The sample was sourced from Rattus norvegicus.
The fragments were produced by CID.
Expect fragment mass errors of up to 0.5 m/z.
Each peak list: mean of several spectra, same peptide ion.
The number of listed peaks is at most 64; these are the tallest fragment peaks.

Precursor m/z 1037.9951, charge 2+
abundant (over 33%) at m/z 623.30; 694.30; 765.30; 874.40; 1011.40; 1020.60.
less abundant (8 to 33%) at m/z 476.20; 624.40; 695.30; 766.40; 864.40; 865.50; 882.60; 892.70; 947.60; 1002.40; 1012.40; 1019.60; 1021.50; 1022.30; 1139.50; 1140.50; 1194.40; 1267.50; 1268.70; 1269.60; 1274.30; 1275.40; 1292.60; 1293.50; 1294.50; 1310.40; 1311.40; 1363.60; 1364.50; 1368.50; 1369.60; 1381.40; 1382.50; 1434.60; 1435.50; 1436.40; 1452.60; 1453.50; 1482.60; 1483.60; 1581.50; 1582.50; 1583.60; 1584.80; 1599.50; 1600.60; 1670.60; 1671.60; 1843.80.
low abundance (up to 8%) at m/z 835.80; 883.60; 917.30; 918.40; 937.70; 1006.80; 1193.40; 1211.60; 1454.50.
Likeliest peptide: AGYLSTNTQQFVAAFEDGR
Confidence: 99%
Close rivals: none
Molecular formula: C91H135N25O31; Matched intensity: 63%; Order not fixed by the main ion series: G2-L4, E16-D17, G18-R19
Assignments: 476.20 (y4), 623.30 (y5), 624.40 (y5 iso1), 694.30 (y6), 695.30 (y6 iso1), 765.30 (y7), 766.40 (y7 iso1), 835.80 (y15++), 864.40 (y8), 865.50 (y8 iso1), 918.40 (b9-H2O), 1002.40 (y18++), 1011.40 (y9), 1012.40 (y9 iso1), 1139.50 (y10), 1140.50 (y10 iso1), 1193.40 (b11-H2O), 1194.40 (b11-NH3), 1211.60 (b11), 1267.50 (y11), 1268.70 (y11 iso1), 1292.60 (b12-H2O), 1293.50 (b12-NH3), 1294.50 (b12-NH3 iso1), 1363.60 (b13-H2O), 1364.50 (b13-NH3), 1368.50 (y12), 1369.60 (y12 iso1), 1434.60 (b14-H2O), 1452.60 (b14), 1453.50 (b14 iso1), 1482.60 (y13), 1483.60 (y13 iso1), 1583.60 (y14), 1670.60 (y15), 1671.60 (y15 iso1), 1843.80 (b17)